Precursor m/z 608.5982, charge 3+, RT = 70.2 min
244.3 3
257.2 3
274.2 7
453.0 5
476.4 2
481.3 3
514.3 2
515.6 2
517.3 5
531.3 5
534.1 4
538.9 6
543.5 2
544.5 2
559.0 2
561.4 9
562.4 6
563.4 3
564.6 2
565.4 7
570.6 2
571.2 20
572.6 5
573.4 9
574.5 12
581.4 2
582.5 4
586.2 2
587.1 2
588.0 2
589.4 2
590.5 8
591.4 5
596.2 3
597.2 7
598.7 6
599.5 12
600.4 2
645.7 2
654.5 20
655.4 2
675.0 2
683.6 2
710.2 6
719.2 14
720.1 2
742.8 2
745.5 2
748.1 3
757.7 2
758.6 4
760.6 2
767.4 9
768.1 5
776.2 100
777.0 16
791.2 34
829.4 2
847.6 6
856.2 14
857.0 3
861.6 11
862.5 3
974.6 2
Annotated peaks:
ion	m/z
y6	760.6
y8^2	453.0
y9^2	538.9
y10^2	574.5
y11^2	654.5
y12^2	719.2
y13^2	776.2
y14^2	856.2
y14^3	571.2
b2	274.2
b4	517.3
Sequence: LC(+57.02)NEC(+57.02)AD(+57.02)GSFHLSTR
Match confidence: 0.60
Other candidates: LC(+57.02)NEC(+57.02)ADGSFH(+57.02)LSTR (0.10)
Observed mass: 1822.773 Da

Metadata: Sample origin: Homo sapiens. Sample conditions: material: carotid atherosclerotic plaque tissue; clinical group: carotid atherosclerosis; method: SDS-PAGE in-gel tryptic digest, label-free LC-MS/MS; fraction: gel band 1. Digestion protease: trypsin. Peptides were fragmented with CID. The fragment scans are low resolution (about ±0.5 m/z).